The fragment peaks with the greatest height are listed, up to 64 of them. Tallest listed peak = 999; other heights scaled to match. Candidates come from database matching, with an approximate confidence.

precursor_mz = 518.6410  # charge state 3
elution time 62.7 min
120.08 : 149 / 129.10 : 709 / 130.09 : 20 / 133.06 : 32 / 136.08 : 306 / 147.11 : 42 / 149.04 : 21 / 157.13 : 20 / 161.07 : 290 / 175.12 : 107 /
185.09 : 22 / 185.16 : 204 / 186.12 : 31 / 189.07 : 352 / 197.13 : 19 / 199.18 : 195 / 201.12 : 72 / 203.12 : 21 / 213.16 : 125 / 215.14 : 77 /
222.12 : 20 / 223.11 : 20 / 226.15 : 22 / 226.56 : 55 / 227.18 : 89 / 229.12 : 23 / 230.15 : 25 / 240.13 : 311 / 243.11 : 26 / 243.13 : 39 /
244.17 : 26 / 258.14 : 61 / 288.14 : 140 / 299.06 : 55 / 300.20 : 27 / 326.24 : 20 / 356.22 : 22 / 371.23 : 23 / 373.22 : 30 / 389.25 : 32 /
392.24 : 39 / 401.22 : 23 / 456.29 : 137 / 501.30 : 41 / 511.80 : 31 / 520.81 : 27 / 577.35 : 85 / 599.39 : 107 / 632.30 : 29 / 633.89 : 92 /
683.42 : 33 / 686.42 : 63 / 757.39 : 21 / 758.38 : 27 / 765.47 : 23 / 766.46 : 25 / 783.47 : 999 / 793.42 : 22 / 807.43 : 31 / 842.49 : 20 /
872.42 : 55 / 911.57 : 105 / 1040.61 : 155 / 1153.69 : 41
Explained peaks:
ion	m/z
y(1)+ +R	175.12
y(3)+ +TL	389.25
y(5)+ +PL	599.39
y(5)++	300.20
y(6)+ +S	686.42
y(7)+ +P	783.47
y(7)++	392.24
y(8)+ +K	911.57
y(8)++	456.29
y(9)+ +E	1040.61
y(9)++	520.81
y(10)+ +I	1153.69
y(10)++	577.35
y(11)++ +I	633.89
y(12)++ +V	683.42
b(2)+ +GM	189.07
b(3)+ +V	288.14
b(4)+ +I	401.22
y(3)-H2O++	186.12
y(7)-H2O+	765.47
y(9)-H2O++	511.80
a(2)+	161.07
int. PS	185.09
int. VI-CO	185.16
int. LT-H2O	197.13
int. II-CO	199.18
int. VI	213.16
int. LT	215.14
int. KP	226.15
int. II	227.18
int. EK-CO	230.15
int. EK-H2O	240.13
int. IE	243.13
int. EK	258.14
int. VII	326.24
int. IIE	356.22
int. IEK	371.23
Match: GMVIIEKPSPLTLR
Match confidence: 99%
Also possible: n/a
Precursor error: +0.1 ppm; Cleavages seen: 10 of 13; Neutral mass: 1552.901 Da; Residues the ladder does not order: G1-M2, P10-L11, T12-L13

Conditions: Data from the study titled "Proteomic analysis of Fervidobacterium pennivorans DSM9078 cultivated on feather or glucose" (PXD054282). The sample originates from Fervidobacterium pennivorans DSM 9078. The sample: strain: DSM 9078; genome: CP003260. Protease for the digest: trypsin. The peptides were measured on Orbitrap Exploris 480.